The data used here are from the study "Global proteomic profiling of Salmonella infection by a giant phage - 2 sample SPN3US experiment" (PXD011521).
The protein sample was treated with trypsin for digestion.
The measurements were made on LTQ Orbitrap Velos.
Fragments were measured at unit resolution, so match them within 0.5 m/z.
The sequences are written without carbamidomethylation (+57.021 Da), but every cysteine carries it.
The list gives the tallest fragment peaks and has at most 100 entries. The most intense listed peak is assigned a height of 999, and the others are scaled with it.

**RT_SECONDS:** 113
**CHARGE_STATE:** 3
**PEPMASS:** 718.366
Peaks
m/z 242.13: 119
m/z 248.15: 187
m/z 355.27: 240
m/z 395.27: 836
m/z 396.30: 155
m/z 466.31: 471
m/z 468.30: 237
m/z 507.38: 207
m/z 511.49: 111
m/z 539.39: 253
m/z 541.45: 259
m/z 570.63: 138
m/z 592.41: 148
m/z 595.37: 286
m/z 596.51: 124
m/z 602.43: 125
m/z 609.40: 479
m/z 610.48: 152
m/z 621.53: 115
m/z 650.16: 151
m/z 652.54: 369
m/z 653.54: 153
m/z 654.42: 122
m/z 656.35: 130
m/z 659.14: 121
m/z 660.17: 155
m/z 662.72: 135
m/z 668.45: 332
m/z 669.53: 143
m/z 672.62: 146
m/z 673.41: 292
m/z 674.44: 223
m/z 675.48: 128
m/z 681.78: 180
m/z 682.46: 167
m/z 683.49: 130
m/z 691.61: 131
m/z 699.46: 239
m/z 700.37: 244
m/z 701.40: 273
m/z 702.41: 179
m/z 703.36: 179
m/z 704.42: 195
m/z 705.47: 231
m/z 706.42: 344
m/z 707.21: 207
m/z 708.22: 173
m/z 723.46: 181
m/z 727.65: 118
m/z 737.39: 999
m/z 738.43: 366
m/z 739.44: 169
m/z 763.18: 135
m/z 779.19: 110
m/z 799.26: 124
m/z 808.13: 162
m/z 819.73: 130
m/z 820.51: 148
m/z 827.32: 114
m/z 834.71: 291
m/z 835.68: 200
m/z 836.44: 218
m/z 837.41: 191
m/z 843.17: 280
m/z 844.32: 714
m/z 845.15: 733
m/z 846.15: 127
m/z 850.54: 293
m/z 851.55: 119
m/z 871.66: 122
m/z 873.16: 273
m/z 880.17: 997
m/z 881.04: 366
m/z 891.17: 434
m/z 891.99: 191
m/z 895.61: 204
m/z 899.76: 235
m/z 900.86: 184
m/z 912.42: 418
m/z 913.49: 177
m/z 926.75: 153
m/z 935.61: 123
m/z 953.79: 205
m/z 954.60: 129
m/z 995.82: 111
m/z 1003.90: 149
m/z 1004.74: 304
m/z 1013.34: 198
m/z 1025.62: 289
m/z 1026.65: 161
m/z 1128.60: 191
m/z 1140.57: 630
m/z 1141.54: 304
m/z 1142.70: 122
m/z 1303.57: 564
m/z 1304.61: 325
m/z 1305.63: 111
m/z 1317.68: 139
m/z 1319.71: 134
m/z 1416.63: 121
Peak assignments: y2 at 248.15 | y3 at 395.27 | y4 at 466.31 | y5 at 609.40 | y6 at 737.39 | y7 at 850.54 | y9 at 1128.60 | y10++ at 621.53 | y13++ at 808.13 | y16++ at 935.61 | b4 at 355.27 | b5 at 468.30 | b6 at 539.39 | b7 at 668.45 | b9 at 912.42 | b10 at 1025.62 | b11 at 1140.57 | b12 at 1303.57 | b12++ at 652.54 | b15++ at 844.32 | b16++ at 880.17 | b17++ at 953.79 | y3 M+1 at 396.30 | y5 M+1 at 610.48 | b7 M+1 at 669.53 | y6 M+1 at 738.43 | y7 M+1 at 851.55 | b9 M+1 at 913.49 | b10 M+1 at 1026.65 | b11 M+1 at 1141.54 | b12 M+1 at 1304.61
Suggested sequence: LGLALAEDEIDYLQE[Methyl]AFTK (probable)
Mods: methylation on E15
Elemental formula: C98H153N21O33
Explained intensity: 46%
Bonds covered: 14 of 18
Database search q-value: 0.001
Precursor neutral mass: 2152.076 Da
Order taken from the database: L1-L3, D8-E9, T18-K19